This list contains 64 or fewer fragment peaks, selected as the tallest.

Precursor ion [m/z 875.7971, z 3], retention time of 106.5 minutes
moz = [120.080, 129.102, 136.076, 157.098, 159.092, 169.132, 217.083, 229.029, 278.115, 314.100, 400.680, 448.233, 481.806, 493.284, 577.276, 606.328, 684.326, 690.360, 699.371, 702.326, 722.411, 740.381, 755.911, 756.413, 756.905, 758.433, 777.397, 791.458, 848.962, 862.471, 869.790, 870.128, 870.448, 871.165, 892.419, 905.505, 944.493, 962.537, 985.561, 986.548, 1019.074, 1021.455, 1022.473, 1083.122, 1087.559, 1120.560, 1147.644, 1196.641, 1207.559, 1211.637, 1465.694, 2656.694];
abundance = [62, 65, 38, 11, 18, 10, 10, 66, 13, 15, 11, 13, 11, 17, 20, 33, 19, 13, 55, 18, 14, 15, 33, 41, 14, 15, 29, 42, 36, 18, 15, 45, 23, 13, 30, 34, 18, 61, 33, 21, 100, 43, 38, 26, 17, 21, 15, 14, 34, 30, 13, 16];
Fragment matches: {"y15^2": 791.458, "y16^2": 848.962, "y17^2": 905.505, "y18^2": 962.537, "y19^2": 1019.074, "y20^2": 1083.122, "y21^2": 1147.644, "b6": 702.326, "b3-H2O": 314.100, "b6-H2O": 684.326, "b14-NH3^2": 777.397, "a2": 217.083, "parent-H2O^3": 869.790, "parent-NH3^3": 870.128}
Proposed peptide: [Acetyl]-SDSEKLNLDSIIGRLLEVQGSRPG [fairly confident, 90%]
Modified residues: acetylation on the N-terminus | Chemical formula: C111H189N33O40 | Theoretical neutral mass: 2624.3770 Da | Precursor mass error: -2.8 ppm | Share of listed intensity explained: 32% | Bond coverage: 7 of 23 | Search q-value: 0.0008 | Order not fixed by the main ion series: S1-S3, S10-G24

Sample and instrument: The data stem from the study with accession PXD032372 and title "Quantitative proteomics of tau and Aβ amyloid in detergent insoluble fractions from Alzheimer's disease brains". The sample comes from Homo sapiens. The sample: material: frontal cortex; clinical group: Alzheimer's disease. Digestion was done with Lys-N. Spectra were acquired by HCD fragmentation; the instrument was Orbitrap Eclipse.